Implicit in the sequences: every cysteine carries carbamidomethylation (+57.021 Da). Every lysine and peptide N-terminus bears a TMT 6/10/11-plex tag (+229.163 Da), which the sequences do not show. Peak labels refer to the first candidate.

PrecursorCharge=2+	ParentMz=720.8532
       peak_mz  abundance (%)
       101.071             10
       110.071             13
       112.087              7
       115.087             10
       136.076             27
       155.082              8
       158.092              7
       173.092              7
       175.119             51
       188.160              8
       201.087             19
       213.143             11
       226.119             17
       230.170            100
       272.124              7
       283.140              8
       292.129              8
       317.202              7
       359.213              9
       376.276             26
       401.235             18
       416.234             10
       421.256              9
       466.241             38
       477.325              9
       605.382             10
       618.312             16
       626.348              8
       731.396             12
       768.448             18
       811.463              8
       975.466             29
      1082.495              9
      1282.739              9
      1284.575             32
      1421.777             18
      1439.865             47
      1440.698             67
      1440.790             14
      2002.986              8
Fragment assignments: 175.119 is y1 +R | 466.241 is y3 +YQ | 1082.495 is y9 | 359.213 is b1 +E | 416.234 is b2 +G | 618.312 is b4 +MA | 731.396 is b5 +L | 975.466 is b7 +ED | 158.092 is y1-17 | 1440.698 is precursor | 101.071 is immonium Q | 112.087 is immonium R-17 | 136.076 is immonium Y | 230.170 is whole tag
Best match: EGMALEDYQR 0.99
Modifications: only the fixed ones | Formula: C58[13C]4H98N15[15N]O21S | Mass error: +0.1 ppm | Source protein: mRNA export factor GLE1 (GLE1, Q53GS7) | Protein's organism: Homo sapiens | Precursor neutral mass: 1439.692 Da

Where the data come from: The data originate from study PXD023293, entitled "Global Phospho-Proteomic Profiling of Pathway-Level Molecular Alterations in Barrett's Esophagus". Material from Homo sapiens was analysed. Recorded for this sample: material: esophageal biopsy; multiplexed: Barrett's esophagus, paired adjacent normal and non-Barrett's control biopsies. The protease used was trypsin. The instrument in this experiment was Q Exactive HF-X. Note that fragments of known charge are reported as if singly charged.